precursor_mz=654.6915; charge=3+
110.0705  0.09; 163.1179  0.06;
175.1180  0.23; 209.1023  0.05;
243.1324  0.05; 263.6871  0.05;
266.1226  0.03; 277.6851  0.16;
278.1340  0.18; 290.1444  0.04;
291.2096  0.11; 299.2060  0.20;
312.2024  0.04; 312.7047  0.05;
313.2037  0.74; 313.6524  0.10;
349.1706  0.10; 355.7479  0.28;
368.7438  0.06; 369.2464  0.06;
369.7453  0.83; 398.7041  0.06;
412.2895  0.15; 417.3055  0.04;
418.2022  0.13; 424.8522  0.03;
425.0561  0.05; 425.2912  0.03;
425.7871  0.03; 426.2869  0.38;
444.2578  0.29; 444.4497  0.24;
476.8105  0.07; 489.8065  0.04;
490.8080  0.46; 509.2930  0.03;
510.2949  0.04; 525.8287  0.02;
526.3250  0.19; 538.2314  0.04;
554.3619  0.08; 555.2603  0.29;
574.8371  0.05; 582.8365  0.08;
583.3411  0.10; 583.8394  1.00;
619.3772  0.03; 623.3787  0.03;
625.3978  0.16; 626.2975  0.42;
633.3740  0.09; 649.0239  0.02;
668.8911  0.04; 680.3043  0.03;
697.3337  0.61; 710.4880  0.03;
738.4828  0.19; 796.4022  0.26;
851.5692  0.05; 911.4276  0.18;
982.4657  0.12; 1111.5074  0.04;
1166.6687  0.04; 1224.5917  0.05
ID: [iTRAQ4plex]-K[iTRAQ4plex]HALLEADVAAHQDR [0.90]
Calculated mass: 1961.0686 Da
Precursor error: -8.1 ppm
Cleavages seen: 14 of 14
Species: Homo sapiens
Observed mass: 1961.053 Da
Peak annotations: 175.1180 (y1), 290.1444 (y2), 418.2022 (y3), 555.2603 (y4), 278.1340 (y4++), 626.2975 (y5), 313.6524 (y5++), 697.3337 (y6), 349.1706 (y6++), 796.4022 (y7), 398.7041 (y7++), 911.4276 (y8), 982.4657 (y9), 1111.5074 (y10), 1224.5917 (y11), 417.3055 (b1), 554.3619 (b2), 277.6851 (b2++), 625.3978 (b3), 313.2037 (b3++), 738.4828 (b4), 369.7453 (b4++), 851.5692 (b5), 426.2869 (b5++), 490.8080 (b6++), 526.3250 (b7++), 1166.6687 (b8), 583.8394 (b8++), 633.3740 (b9++), 668.8911 (b10++), 538.2314 (y4-NH3), 680.3043 (y6-NH3), 574.8371 (b8-H2O++), 710.4880 (a4), 649.0239 (precursor-NH3+++), 209.1023 (int(HA)), 243.1324 (int(LE)), 266.1226 (int(HQ)), 110.0705 (immonium H)

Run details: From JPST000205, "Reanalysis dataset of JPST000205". This one is from Homo sapiens. iTRAQ 4-plex labelled peptides from HCT116 clones, SCX fractionation, reversed-phase LC-MS/MS on LTQ Orbitrap Velos with HCD (and CID) fragmentation. The sample: strain: HCT116; material: cells; health: colorectal cancer; itraq mix: metastatic clone (116, 117) vs non-metastatic parent clone (114, 115). The protein sample was treated with trypsin for digestion. The instrument in this experiment was LTQ Orbitrap Velos.